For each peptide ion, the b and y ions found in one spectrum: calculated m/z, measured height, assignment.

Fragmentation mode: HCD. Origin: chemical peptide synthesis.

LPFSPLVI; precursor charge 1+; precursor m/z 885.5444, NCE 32
211.144 100 b2
231.170 22 y2
344.254 3 y3
358.213 18 b3
441.307 50 y4
445.245 63 b4
528.339 9 y5
542.297 36 b5
655.381 28 b6
754.450 20 b7
772.460 9 y7

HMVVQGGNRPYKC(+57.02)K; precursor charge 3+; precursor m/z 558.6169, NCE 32
147.113 41 y1
269.107 98 b2
307.143 59 y2
368.175 15 b3
467.243 15 b4
604.304 33 y10 2+
653.838 32 y11 2+
684.354 33 b12 2+
695.354 18 y5
703.372 100 y12 2+
768.892 79 y13 2+
1079.542 26 y9
1207.600 16 y10

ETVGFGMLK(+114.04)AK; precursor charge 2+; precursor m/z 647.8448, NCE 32
147.113 7 y1
218.150 10 y2
231.098 20 b2
330.166 2 b3
387.187 5 b4
454.755 7 y7 2+
460.288 28 y3
483.265 3 y8 2+
532.800 5 y9 2+
534.256 2 b5
573.372 27 y4
704.412 18 y5
761.434 100 y6
908.502 31 y7
965.524 96 y8
1064.592 22 y9

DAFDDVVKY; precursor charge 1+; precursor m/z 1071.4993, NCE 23
310.176 27 y2
409.245 22 y3
449.167 12 b4
508.313 9 y4
564.194 25 b5
623.340 16 y5
663.262 100 b6
738.367 7 y6
762.330 91 b7
890.425 35 b8
956.472 20 y8

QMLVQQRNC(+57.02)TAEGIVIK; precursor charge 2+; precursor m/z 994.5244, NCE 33
147.113 42 y1
260.106 28 b2
260.197 66 y2
359.265 36 y3
373.190 44 b3
472.259 11 b4
472.349 8 y4
529.371 14 y5
665.821 15 b11 2+
730.343 14 b12 2+
758.853 100 b13 2+
815.395 13 b14 2+
930.495 27 y16 2+
1629.784 14 b14